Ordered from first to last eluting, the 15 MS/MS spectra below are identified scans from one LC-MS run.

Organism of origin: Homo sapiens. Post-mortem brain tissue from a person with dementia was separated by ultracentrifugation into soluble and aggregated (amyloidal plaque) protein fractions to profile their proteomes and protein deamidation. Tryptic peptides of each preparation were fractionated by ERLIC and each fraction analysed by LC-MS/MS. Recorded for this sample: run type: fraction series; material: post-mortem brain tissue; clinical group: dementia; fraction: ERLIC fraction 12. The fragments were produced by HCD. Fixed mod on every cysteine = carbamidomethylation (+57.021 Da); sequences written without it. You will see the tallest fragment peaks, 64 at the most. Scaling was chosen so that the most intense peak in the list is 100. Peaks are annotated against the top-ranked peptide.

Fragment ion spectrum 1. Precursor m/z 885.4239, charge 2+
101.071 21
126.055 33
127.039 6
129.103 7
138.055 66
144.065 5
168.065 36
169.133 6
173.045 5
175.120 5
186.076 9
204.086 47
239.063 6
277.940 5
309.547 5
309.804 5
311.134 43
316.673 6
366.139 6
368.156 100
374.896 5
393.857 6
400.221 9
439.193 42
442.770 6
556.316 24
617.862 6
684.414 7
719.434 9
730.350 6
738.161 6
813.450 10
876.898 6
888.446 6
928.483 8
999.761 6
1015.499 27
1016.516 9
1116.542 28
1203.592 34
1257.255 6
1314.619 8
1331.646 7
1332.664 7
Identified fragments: 368.156 -> b4; 311.134 -> b3; 439.193 -> b5; 1203.592 -> y11; 1015.499 -> y9; 556.316 -> y5; 101.071 -> imm. Q; 813.450 -> y7; 400.221 -> y4; 1314.619 -> y12-NH3; 928.483 -> y8; 684.414 -> y6; 1331.646 -> y12; 876.898 -> precursor-NH3 2+; 730.350 -> y14 2+
Potential peptides: {"(-17.03)-QAQGAQSTSDEKRPVGQ": "99%"}
Backbone bonds with an ion: 10 of 16; Organism: Homo sapiens; Stretches of unproven order: Q1-Q3, S7-T8, P14-Q17

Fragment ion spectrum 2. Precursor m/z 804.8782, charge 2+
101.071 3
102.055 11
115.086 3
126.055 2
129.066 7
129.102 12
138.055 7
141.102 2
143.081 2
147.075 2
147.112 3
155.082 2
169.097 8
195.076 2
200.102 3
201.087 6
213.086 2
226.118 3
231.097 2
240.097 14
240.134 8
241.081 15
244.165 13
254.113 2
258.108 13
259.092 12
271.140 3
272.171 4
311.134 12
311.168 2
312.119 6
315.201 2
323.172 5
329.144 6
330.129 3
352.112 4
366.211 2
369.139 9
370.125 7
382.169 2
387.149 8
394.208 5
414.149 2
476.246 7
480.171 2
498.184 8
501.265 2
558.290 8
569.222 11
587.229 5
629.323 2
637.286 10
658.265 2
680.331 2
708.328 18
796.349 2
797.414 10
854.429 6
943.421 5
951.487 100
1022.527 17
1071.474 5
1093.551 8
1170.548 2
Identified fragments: 951.487 -> y11; 1022.527 -> y12; 241.081 -> b2-NH3; 240.097 -> b2-H2O; 258.108 -> b2; 244.165 -> y2; 129.102 -> y1-H2O; 259.092 -> internal EQ(+0.98); 569.222 -> b5-H2O; 102.055 -> a1; 797.414 -> y9; 369.139 -> b3-H2O; 558.290 -> y6; 240.134 -> internal AAP; 498.184 -> b4-H2O; 387.149 -> b3; 1093.551 -> y13; 169.097 -> internal AP; 476.246 -> y11 2+; 370.125 -> b3-NH3; 129.066 -> internal AG; 201.087 -> internal Q(+0.98)A; 854.429 -> y10; 312.119 -> internal EQ(+0.98)A-H2O; 587.229 -> b5; 394.208 -> internal PGPAA; 323.172 -> internal APGP; 101.071 -> imm. Q; 330.129 -> internal EQ(+0.98)A; 200.102 -> internal AAG; 147.112 -> y1; 115.086 -> internal AA-CO; 226.118 -> internal APG; 501.265 -> y5; 231.097 -> internal EQ(+0.98)-CO; 315.201 -> y3; 658.265 -> b6; 155.082 -> internal PG; 143.081 -> internal AA; 141.102 -> internal AP-CO; 629.323 -> y7
Potential peptides: {"EQEQ(+0.98)AAPGPAAGGEAPK": "99%"}
Backbone bonds with an ion: 13 of 16; Organism: Homo sapiens; Stretches of unproven order: E1-Q2, P9-A10, G13-E14

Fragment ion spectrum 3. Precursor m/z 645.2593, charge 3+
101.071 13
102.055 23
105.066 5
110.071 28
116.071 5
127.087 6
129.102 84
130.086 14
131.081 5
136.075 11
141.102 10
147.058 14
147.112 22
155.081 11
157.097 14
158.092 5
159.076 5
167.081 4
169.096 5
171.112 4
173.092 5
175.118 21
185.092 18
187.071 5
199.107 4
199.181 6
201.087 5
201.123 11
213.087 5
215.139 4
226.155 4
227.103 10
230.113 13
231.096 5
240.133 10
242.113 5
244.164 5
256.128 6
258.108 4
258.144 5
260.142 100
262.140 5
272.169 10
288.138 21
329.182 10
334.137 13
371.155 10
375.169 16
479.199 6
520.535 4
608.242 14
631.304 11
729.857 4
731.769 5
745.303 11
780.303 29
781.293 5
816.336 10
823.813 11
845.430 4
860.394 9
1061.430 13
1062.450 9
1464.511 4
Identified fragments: 260.142 -> a2; 780.303 -> y14 2+; 110.071 -> imm. H; 102.055 -> imm. E; 175.118 -> y1; 288.138 -> b2; 375.169 -> b3; 608.242 -> y5; 147.058 -> a1; 745.303 -> y6; 823.813 -> y15 2+; 371.155 -> internal PGSE; 816.336 -> y7; 479.199 -> y4; 158.092 -> y1-NH3; 731.769 -> y13 2+; 242.113 -> internal SPG; 231.096 -> y4-H2O 2+; 520.535 -> y14 3+
Potential peptides: {"(+43.01)-MLSPGSEEDEAHEGCSR": "99%"}
Backbone bonds with an ion: 8 of 16; Organism: Homo sapiens; Stretches of unproven order: M1-L2, G5-E10, G14-S16

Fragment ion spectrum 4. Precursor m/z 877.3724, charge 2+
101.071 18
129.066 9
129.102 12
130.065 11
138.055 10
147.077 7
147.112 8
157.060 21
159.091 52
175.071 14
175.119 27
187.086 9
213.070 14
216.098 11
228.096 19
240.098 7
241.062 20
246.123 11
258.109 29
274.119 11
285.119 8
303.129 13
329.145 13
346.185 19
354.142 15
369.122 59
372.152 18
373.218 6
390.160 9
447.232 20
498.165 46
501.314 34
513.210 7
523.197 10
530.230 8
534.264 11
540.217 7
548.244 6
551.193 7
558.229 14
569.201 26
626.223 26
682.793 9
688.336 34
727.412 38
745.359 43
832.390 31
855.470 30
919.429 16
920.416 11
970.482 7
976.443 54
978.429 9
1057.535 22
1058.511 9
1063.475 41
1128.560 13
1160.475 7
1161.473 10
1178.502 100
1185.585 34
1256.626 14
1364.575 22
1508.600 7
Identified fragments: 1178.502 -> y13; 976.443 -> y11; 159.091 -> imm. W; 745.359 -> y8; 1063.475 -> y12; 688.336 -> y7; 832.390 -> y9; 175.119 -> y1; 1364.575 -> y14; 157.060 -> b2-H2O; 447.232 -> y4; 228.096 -> b3-H2O; 346.185 -> y3; 101.071 -> internal AG-CO; 372.152 -> b5-H2O; 919.429 -> y10; 175.071 -> b2; 558.229 -> b6-H2O; 329.145 -> internal SSGP; 303.129 -> b4; 274.119 -> internal SW; 534.264 -> y5; 216.098 -> internal SAG; 246.123 -> internal SW-CO; 1161.473 -> y13-NH3; 390.160 -> b5; 682.793 -> y14 2+; 129.066 -> internal AG; 285.119 -> b4-H2O; 147.077 -> a2
Potential peptides: {"SSAGSWN(+0.98)SGSSGPGSTGNR": "99%"}
Backbone bonds with an ion: 14 of 18; Organism: Homo sapiens; Stretches of unproven order: A3-G4, P13-G14, G17-N18

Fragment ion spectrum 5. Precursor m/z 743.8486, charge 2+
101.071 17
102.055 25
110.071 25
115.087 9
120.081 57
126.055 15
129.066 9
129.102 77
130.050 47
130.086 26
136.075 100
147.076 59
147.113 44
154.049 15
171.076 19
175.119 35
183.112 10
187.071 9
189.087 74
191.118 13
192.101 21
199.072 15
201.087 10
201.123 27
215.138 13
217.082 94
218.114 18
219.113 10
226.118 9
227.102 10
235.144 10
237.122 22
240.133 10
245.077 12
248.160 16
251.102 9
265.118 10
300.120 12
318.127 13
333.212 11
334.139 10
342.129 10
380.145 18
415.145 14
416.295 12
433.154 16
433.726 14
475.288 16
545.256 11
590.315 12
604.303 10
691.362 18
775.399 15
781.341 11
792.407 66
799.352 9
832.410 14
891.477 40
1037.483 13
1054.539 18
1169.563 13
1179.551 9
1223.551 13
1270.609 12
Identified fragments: 136.075 -> imm. Y; 217.082 -> b2; 129.102 -> y1-H2O; 189.087 -> a2; 792.407 -> y7; 147.113 -> y1; 891.477 -> y8; 201.123 -> internal VT; 130.086 -> y1-NH3; 102.055 -> imm. E; 380.145 -> internal TDY; 1054.539 -> y9; 691.362 -> y6; 433.154 -> b4; 475.288 -> y4; 248.160 -> y2; 199.072 -> b2-H2O; 415.145 -> b4-H2O; 318.127 -> b3; 1169.563 -> y10; 215.138 -> internal LT; 1270.609 -> y11; 300.120 -> b3-H2O; 590.315 -> y5; 183.112 -> internal VT-H2O
Potential peptides: {"SETDYVTTDNLTK": "99%"}
Backbone bonds with an ion: 10 of 12; Organism: Homo sapiens; Stretches of unproven order: S1-E2, N10-L11

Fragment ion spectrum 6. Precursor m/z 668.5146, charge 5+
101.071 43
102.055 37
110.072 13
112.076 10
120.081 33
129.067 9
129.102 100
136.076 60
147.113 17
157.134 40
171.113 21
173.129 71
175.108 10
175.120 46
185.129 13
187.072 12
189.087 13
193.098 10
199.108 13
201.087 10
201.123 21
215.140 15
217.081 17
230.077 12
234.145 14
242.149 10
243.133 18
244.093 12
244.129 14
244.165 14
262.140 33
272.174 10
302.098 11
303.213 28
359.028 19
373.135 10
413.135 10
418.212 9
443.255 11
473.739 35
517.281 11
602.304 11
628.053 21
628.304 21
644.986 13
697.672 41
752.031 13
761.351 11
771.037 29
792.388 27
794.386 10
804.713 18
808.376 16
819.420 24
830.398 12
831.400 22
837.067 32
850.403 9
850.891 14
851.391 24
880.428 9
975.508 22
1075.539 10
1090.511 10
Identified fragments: 173.129 -> a2; 136.076 -> imm. Y; 175.120 -> y1; 101.071 -> imm. Q; 697.672 -> y18 3+; 102.055 -> imm. E; 473.739 -> y7 2+; 837.067 -> y22 3+; 771.037 -> y20 3+; 303.213 -> y2; 201.123 -> b2; 804.713 -> y21 3+; 644.986 -> y16 3+; 752.031 -> y19 3+; 302.098 -> internal DEG; 373.135 -> internal QDE
Potential peptides: {"SLQDEGAEPTGYSAELSSEGIRDDRNEEKR": "90%"}
Backbone bonds with an ion: 10 of 29; Organism: Homo sapiens; Stretches of unproven order: S1-L2, Q3-E8, S13-A14, E15-D23, D24-E28

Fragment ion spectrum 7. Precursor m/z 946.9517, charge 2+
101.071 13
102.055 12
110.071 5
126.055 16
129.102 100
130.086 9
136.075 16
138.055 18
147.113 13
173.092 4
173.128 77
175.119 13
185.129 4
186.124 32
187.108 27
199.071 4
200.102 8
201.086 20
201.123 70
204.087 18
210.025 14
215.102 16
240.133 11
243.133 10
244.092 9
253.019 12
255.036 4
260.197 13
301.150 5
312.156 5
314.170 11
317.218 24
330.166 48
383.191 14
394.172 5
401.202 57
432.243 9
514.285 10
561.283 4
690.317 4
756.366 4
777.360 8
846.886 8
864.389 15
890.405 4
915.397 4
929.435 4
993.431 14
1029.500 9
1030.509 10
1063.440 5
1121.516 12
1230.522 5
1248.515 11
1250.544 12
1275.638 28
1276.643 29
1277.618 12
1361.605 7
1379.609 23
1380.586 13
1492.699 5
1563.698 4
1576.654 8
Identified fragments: 173.128 -> a2; 201.123 -> b2; 401.202 -> b4; 330.166 -> b3; 186.124 -> internal GK; 317.218 -> y3; 1379.609 -> y12; 201.086 -> internal EA; 864.389 -> y8; 993.431 -> y9; 383.191 -> b4-H2O; 260.197 -> y2; 1250.544 -> y11; 102.055 -> imm. E; 1121.516 -> y10; 314.170 -> internal LEA; 514.285 -> b5; 243.133 -> internal LE; 1030.509 -> b9 isotope; 432.243 -> y4; 1029.500 -> b9; 1576.654 -> b14; 777.360 -> y7; 846.886 -> y15 2+; 1361.605 -> y12-H2O; 1492.699 -> y13; 301.150 -> internal N(+0.98)GK; 312.156 -> b3-H2O; 690.317 -> y6; 173.092 -> internal EA-CO; 185.129 -> internal AI; 561.283 -> y5
Potential peptides: {"SLEAIEEKESSEEN(+0.98)GKL": "99%"}
Backbone bonds with an ion: 14 of 16; Organism: Homo sapiens; Stretches of unproven order: S1-L2, K16-L17

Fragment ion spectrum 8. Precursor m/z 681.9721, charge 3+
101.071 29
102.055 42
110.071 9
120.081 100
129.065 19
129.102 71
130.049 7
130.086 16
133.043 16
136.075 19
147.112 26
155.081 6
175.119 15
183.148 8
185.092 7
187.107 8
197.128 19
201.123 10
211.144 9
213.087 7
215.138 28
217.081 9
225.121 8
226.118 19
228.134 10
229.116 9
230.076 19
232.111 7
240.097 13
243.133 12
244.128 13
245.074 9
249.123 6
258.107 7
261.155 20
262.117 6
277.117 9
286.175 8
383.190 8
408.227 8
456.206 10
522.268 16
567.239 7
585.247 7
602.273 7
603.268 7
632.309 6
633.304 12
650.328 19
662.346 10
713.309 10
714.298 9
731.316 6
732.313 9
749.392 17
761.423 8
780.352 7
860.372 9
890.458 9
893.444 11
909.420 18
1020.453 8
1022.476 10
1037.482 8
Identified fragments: 120.081 -> imm. F; 129.102 -> y1-H2O; 102.055 -> a1; 101.071 -> imm. Q; 147.112 -> y1; 261.155 -> y2; 650.328 -> y5; 909.420 -> y7; 749.392 -> y6; 522.268 -> y4; 130.086 -> y1-NH3; 133.043 -> imm. C(cam); 244.128 -> y2-NH3; 240.097 -> internal EQ-H2O; 633.304 -> y5-NH3; 228.134 -> internal VQ; 456.206 -> b4-H2O; 713.309 -> b6-H2O; 277.117 -> internal FE; 245.074 -> internal DE; 714.298 -> b6-NH3; 860.372 -> b7-H2O; 217.081 -> internal DE-CO; 408.227 -> y3; 1037.482 -> y8; 1020.453 -> y8-NH3; 258.107 -> internal EQ; 585.247 -> b5-H2O; 213.087 -> b2-H2O; 603.268 -> b5; 731.316 -> b6; 249.123 -> internal FE-CO; 262.117 -> internal NF
Potential peptides: {"ETKDEQFEQCVQNFNK": "99%"}
Backbone bonds with an ion: 10 of 15; Organism: Homo sapiens; Stretches of unproven order: E1-E5, F7-E8

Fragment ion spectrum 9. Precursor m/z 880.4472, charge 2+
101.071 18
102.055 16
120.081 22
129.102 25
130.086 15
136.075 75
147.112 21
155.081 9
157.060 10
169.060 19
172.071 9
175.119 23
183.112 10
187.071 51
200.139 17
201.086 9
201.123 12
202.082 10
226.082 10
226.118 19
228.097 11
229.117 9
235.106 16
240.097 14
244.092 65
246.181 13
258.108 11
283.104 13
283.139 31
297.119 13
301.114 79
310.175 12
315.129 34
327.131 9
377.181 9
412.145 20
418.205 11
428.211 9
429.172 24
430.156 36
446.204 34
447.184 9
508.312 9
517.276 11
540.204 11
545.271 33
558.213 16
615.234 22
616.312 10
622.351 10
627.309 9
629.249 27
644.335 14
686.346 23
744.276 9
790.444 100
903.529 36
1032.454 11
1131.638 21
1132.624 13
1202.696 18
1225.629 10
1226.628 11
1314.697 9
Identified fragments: 790.444 -> y7; 301.114 -> b4; 136.075 -> imm. Y; 244.092 -> b3; 187.071 -> b2; 430.156 -> b5; 903.529 -> y8; 446.204 -> internal PANY; 315.129 -> internal GEQ; 545.271 -> internal PANYV; 283.139 -> internal PAN; 629.249 -> b7; 129.102 -> y1-H2O; 147.112 -> y1; 1131.638 -> y10; 412.145 -> b5-H2O; 169.060 -> b2-H2O; 101.071 -> imm. Q; 558.213 -> b6; 102.055 -> a1; 130.086 -> y1-NH3; 644.335 -> internal PANYVV; 240.097 -> internal EQ-H2O; 297.119 -> internal GEQ-H2O; 283.104 -> b4-H2O; 246.181 -> y2; 201.123 -> internal DI-CO; 540.204 -> b6-H2O; 258.108 -> internal EQ; 622.351 -> y5; 226.082 -> b3-H2O; 172.071 -> internal GGG; 508.312 -> y4; 428.211 -> internal QADI; 377.181 -> internal NYV; 229.117 -> internal DI; 744.276 -> b8
Potential peptides: {"(+42.01)-SGGGEQADILPANYVVK": "99%"}
Backbone bonds with an ion: 13 of 16; Organism: Homo sapiens; Stretches of unproven order: S1-G2, P11-A12, Y14-V15

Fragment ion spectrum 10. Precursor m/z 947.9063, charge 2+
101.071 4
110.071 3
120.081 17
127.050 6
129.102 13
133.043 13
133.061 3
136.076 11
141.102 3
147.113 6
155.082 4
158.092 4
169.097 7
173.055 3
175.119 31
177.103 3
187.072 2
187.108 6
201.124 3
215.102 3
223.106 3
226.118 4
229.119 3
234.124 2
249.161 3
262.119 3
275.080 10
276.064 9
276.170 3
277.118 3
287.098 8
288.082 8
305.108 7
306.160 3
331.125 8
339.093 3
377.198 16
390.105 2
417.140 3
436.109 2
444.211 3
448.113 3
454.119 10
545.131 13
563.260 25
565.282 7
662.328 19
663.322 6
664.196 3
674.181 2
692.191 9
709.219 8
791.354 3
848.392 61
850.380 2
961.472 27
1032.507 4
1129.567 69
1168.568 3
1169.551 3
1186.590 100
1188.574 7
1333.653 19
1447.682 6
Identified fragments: 1186.590 -> y12; 1129.567 -> y11; 848.392 -> y8; 175.119 -> y1; 961.472 -> y9; 563.260 -> y5; 662.328 -> y6; 1333.653 -> y13; 120.081 -> imm. F; 377.198 -> y3; 545.131 -> b5-NH3; 133.043 -> imm. C(cam); 275.080 -> internal CN; 276.064 -> internal DC; 692.191 -> b6-NH3; 288.082 -> b3; 709.219 -> b6; 169.097 -> internal PA; 565.282 -> y11 2+; 1447.682 -> y14; 158.092 -> y1-NH3; 155.082 -> internal GP; 226.118 -> internal GPA; 1032.507 -> y10; 201.124 -> internal EV-CO; 173.055 -> b2; 1168.568 -> y12-H2O; 229.119 -> internal EV; 448.113 -> b4; 306.160 -> y2; 262.119 -> internal NF; 141.102 -> internal PA-CO; 1169.551 -> y12-NH3; 234.124 -> internal NF-CO; 187.072 -> internal GE; 390.105 -> internal DCN
Potential peptides: {"GDDCNFGPALGEVGEAMR": "99%"}
Backbone bonds with an ion: 14 of 17; Organism: Homo sapiens; Stretches of unproven order: G1-D2, G11-E12, G14-E15

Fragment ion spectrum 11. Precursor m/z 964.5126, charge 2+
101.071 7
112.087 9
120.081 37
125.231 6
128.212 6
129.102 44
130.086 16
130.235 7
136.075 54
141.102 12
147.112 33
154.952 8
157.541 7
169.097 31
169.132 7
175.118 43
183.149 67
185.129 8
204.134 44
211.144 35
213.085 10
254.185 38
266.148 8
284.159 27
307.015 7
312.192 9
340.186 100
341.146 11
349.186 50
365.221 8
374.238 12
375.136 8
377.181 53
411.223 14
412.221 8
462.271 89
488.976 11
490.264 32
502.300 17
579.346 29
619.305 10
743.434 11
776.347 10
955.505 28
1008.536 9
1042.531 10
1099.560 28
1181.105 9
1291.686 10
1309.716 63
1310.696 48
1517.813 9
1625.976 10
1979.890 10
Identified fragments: 340.186 -> internal PLE; 462.271 -> a5; 1309.716 -> y15; 377.181 -> b4; 349.186 -> a4; 129.102 -> y1-H2O; 204.134 -> y2; 147.112 -> y1; 490.264 -> b5; 955.505 -> y11; 1099.560 -> y13; 502.300 -> y6; 130.086 -> y1-NH3; 411.223 -> internal APLE; 374.238 -> y4; 743.434 -> y9; 341.146 -> internal PDAG; 1291.686 -> y15-H2O; 619.305 -> b6; 266.148 -> internal PAP; 101.071 -> imm. Q
Potential peptides: {"(-17.03)-QPAPLEPLGSPDAGLGAAVGK": "99%"}
Backbone bonds with an ion: 10 of 20; Organism: Homo sapiens; Stretches of unproven order: Q1-P4, P7-L8, G9-S10, P11-D12, A13-L15, G16-A17, A18-V19

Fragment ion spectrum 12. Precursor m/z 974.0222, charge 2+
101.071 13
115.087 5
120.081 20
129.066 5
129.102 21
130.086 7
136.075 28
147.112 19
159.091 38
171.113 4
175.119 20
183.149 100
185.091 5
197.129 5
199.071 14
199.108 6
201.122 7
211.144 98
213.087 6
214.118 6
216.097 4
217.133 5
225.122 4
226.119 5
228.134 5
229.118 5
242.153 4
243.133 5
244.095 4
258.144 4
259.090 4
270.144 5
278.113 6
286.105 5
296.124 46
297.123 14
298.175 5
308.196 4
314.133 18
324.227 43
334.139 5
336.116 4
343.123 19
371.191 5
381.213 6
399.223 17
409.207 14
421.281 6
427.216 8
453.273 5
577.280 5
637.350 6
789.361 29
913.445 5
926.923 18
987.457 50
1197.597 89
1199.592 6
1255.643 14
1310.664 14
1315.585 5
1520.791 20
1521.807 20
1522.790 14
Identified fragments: 1197.597 -> y11; 987.457 -> y9; 296.124 -> b3-H2O; 324.227 -> internal IPI; 789.361 -> y7; 129.102 -> y1-H2O; 1521.807 -> y14 isotope; 1520.791 -> y14; 147.112 -> y1; 314.133 -> b3; 399.223 -> a4; 409.207 -> b4-H2O; 1310.664 -> y12; 199.071 -> b2-H2O; 427.216 -> b4; 130.086 -> y1-NH3; 637.350 -> b6; 421.281 -> internal PIPI; 298.175 -> internal SPI; 577.280 -> y5; 308.196 -> internal PIP; 258.144 -> y2-H2O
Potential peptides: {"ESPIPILPLPTPDAETEK": "90%"}
Backbone bonds with an ion: 8 of 17; Organism: Homo sapiens; Stretches of unproven order: E1-P3, P5-I6, P8-L9, P10-T11, P12-D13, A14-E17

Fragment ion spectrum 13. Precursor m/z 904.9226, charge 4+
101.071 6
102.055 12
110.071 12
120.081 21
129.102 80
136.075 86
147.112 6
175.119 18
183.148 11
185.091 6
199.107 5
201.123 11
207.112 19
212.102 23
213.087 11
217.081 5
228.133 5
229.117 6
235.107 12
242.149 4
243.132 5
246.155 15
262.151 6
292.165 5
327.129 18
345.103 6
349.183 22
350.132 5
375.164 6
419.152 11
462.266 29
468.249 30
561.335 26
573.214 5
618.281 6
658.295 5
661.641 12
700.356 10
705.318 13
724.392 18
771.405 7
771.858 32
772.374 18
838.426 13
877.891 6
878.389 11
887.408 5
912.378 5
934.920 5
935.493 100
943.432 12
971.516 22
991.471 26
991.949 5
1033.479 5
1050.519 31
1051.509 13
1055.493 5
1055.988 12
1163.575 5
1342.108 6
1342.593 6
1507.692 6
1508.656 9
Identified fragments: 935.493 -> y8; 136.075 -> imm. Y; 771.858 -> b14 2+; 1050.519 -> y9; 468.249 -> y8 2+; 462.266 -> y4; 561.335 -> y5; 991.471 -> b18 2+; 212.102 -> internal NP; 349.183 -> y3; 175.119 -> y1; 724.392 -> y6; 327.129 -> internal NPD; 705.318 -> b7; 102.055 -> imm. E; 110.071 -> imm. H; 201.123 -> internal LS; 213.087 -> internal PD; 878.389 -> b16 2+ isotope; 345.103 -> internal GGDD; 877.891 -> b16 2+; 185.091 -> internal PS; 262.151 -> y2; 1507.692 -> y14; 101.071 -> imm. Q; 229.117 -> internal DL; 375.164 -> internal PNY; 934.920 -> b17 2+; 228.133 -> internal LN; 1033.479 -> y9-NH3; 243.132 -> b5-H2O 2+; 292.165 -> internal YK; 658.295 -> b12 2+; 1055.493 -> b19 2+; 217.081 -> internal TD; 242.149 -> internal LQ
Potential peptides: {"GGYKPSDEHKTDLNPDNLQGGDDLDPNYVLSSR": "99%"}
Backbone bonds with an ion: 15 of 32; Organism: Homo sapiens; Stretches of unproven order: G1-D7, E8-D12, L13-N14, P15-D16, G20-L24, P26-N27

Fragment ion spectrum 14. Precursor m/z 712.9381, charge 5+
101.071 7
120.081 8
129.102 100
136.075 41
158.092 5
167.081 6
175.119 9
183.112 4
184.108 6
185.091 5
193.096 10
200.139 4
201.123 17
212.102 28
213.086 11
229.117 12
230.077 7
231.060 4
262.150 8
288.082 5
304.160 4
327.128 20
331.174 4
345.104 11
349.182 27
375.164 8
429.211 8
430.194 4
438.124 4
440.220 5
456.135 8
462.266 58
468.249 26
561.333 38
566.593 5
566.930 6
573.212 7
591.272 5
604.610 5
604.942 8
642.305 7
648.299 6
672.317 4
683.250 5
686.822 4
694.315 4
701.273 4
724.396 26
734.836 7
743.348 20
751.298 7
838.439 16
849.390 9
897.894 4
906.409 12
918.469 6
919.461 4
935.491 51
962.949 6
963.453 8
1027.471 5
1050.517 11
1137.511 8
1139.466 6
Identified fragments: 462.266 -> y4; 935.491 -> y8; 136.075 -> imm. Y; 561.333 -> y5; 212.102 -> internal NP; 349.182 -> b3; 468.249 -> y8 2+; 724.396 -> y6; 743.348 -> b13 2+; 327.128 -> internal NPD; 201.123 -> internal LS; 838.439 -> y7; 906.409 -> b16 2+; 229.117 -> internal DL; 345.104 -> internal GGDD; 213.086 -> internal PD; 1050.517 -> y9; 193.096 -> a2; 175.119 -> y1; 849.390 -> b15 2+; 429.211 -> b4-NH3; 375.164 -> internal PNY; 963.453 -> b17 2+ isotope; 604.942 -> b16 3+ isotope; 262.150 -> y2; 101.071 -> imm. Q; 734.836 -> b13-NH3 2+; 642.305 -> b17 3+; 230.077 -> internal DN; 167.081 -> internal PS-H2O; 962.949 -> b17 2+; 184.108 -> internal NP-CO; 566.930 -> b15 3+ isotope; 918.469 -> y8-NH3; 648.299 -> b6; 288.082 -> internal GDD; 566.593 -> b15 3+; 158.092 -> y1-NH3; 604.610 -> b16 3+; 185.091 -> internal PS; 694.315 -> internal PSDEHK; 897.894 -> b16-NH3 2+; 331.174 -> b3-H2O; 183.112 -> internal LS-H2O; 231.060 -> internal DD
Potential peptides: {"GYKPSDEHKTDLNPDNLQGGDDLDPNYVLSSR picked at isotope +1": "90%"}
Backbone bonds with an ion: 14 of 31; Organism: Homo sapiens; Stretches of unproven order: G1-K3, P4-D6, E7-N13, P14-D15, Q18-L23, L29-S30

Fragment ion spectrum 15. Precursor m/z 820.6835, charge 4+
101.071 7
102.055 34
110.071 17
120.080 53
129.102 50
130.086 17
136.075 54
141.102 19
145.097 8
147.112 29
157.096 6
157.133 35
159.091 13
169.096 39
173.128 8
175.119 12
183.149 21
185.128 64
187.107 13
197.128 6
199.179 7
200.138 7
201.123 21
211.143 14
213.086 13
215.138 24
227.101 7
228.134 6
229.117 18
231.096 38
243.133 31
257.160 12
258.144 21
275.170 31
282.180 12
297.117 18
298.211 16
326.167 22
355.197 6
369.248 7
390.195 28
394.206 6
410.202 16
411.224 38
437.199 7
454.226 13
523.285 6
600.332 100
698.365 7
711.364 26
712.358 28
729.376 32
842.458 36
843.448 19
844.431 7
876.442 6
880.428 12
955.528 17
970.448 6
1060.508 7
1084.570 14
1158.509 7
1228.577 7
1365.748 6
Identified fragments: 600.332 -> y5; 185.128 -> b2; 129.102 -> y1-H2O; 411.224 -> internal EPAL; 842.458 -> y7; 157.133 -> a2; 102.055 -> imm. E; 729.376 -> y6; 275.170 -> y2; 147.112 -> y1; 390.195 -> y3; 711.364 -> y6-H2O; 326.167 -> internal VEP; 258.144 -> y2-NH3; 130.086 -> y1-NH3; 298.211 -> b3; 454.226 -> internal PIDQ; 282.180 -> internal PAL; 257.160 -> y2-H2O; 369.248 -> b4; 101.071 -> imm. Q; 1365.748 -> y12; 355.197 -> internal PEK
Potential peptides: {"IAIASTTVETTDPEKEVEPALELLEPIDQK": "90%"}
Backbone bonds with an ion: 10 of 29; Organism: Homo sapiens; Stretches of unproven order: I1-A2, S5-E18, P19-L23, P26-I27